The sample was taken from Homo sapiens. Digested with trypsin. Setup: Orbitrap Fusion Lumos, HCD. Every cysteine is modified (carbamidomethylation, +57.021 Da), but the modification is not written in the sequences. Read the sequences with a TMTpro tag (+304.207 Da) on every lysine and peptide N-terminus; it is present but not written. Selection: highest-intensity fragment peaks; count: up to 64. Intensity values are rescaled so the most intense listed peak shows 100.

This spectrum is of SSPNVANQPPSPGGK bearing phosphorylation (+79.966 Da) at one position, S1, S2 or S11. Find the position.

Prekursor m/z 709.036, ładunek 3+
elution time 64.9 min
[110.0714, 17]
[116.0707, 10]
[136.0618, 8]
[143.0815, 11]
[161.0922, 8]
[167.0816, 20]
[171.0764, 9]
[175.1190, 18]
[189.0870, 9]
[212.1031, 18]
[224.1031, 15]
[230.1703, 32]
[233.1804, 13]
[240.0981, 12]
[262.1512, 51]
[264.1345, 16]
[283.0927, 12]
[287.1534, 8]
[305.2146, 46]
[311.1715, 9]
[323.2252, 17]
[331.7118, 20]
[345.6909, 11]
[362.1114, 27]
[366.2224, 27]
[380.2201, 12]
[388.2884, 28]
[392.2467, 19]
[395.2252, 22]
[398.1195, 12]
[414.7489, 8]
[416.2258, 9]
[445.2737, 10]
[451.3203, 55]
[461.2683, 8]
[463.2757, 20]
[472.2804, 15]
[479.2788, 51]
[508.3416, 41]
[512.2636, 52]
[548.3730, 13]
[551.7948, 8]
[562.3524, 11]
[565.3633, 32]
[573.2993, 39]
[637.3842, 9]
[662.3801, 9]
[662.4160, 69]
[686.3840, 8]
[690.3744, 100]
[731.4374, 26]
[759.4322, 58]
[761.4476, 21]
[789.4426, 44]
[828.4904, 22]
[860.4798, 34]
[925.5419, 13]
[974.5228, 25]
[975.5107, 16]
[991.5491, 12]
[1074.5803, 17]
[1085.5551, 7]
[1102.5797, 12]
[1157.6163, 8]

Take b(2) at 479.2788, y(7)²⁺ at 512.2636 and b(4) at 690.3744: this evidence fits S11 and not S2. With the modification on S11 there is a fit to b(2) at 479.2788, y(7)²⁺ at 512.2636 and b(4) at 690.3744; with it on S1 there is not. Result: site S11, SSPNVANQPPS[Phospho]PGGK.

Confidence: firm
Assigned peaks:
690.3744  b(4)
662.4160  y(4)
451.3203  y(1)
512.2636  y(7)²⁺
479.2788  b(2)
305.2146  whole tag
789.4426  b(5)
508.3416  y(2)
860.4798  b(6)
565.3633  y(3)
366.2224  y(5)-H3PO4²⁺
362.1114  internal-PPS[Phospho]
731.4374  y(5)-H3PO4
974.5228  b(7)
828.4904  y(6)-H3PO4
761.4476  a(5)
463.2757  y(7)-H3PO4²⁺
331.7118  y(4)²⁺
392.2467  b(1)
212.1031  internal-PN
1074.5803  a(8)
925.5419  y(7)-H3PO4
1102.5797  b(8)
311.1715  internal-PNV
662.3801  a(4)
414.7489  y(6)-H3PO4²⁺
461.2683  b(2)-H2O
1085.5551  b(8)-NH3